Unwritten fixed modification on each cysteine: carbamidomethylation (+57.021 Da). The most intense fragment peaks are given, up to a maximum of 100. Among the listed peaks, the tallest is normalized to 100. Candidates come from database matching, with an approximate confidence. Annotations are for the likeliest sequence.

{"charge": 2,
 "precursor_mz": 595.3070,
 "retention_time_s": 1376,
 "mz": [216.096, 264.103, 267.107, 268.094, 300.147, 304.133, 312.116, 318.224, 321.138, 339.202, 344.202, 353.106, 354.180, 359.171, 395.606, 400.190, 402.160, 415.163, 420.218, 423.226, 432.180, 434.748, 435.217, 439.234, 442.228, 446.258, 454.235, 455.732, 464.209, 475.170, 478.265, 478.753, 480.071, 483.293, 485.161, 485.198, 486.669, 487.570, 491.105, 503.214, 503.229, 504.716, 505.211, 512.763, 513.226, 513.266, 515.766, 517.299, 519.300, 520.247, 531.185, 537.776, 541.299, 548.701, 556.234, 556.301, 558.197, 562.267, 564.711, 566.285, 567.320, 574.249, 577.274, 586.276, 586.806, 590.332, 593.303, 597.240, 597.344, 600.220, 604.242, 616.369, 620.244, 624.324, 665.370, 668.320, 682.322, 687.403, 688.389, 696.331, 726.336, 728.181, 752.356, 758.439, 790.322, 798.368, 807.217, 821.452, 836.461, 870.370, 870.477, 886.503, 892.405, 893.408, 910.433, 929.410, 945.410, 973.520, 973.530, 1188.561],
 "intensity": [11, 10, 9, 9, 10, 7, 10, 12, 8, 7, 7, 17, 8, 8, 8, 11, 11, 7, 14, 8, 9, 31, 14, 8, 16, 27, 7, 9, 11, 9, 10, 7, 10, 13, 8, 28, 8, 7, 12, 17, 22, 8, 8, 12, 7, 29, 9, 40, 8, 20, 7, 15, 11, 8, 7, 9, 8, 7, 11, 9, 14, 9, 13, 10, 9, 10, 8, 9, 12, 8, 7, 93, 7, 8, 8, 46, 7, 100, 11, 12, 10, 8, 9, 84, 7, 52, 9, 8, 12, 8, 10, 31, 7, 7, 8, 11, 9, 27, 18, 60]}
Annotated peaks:
y4: 446.258
y5: 517.299
y6: 616.369
y7: 687.403
y7^2+: 344.202
y8: 758.439
y9: 886.503
y10: 973.530
b4: 432.180
b5: 503.214
b6: 574.249
y9-H2O^2+: 434.748
y10-H2O^2+: 478.265
y10-NH3^2+: 478.753
b5-H2O: 485.198
b6-H2O: 556.234
b8-H2O: 726.336
Likeliest peptide: DTSQAAVAEAVK
Chance of being right: 0.99
Modifications: none; Elemental formula: C49H84N14O20; Theoretical neutral mass: 1188.5986 Da; Mass error: +0.7 ppm; Share of listed intensity explained: 35%; Protein: PF03932 family protein CutC (cutC, B8GZC1); Position in protein: 229-240; Residues whose order the peaks leave open: D1-T2, E9-K12

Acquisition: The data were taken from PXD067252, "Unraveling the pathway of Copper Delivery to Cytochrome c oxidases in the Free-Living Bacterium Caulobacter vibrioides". The sample was sourced from Caulobacter vibrioides NA1000. Sample conditions: strain: NA1000; material: whole cells. The peptides result from digestion with trypsin. Spectra from timsTOF Pro.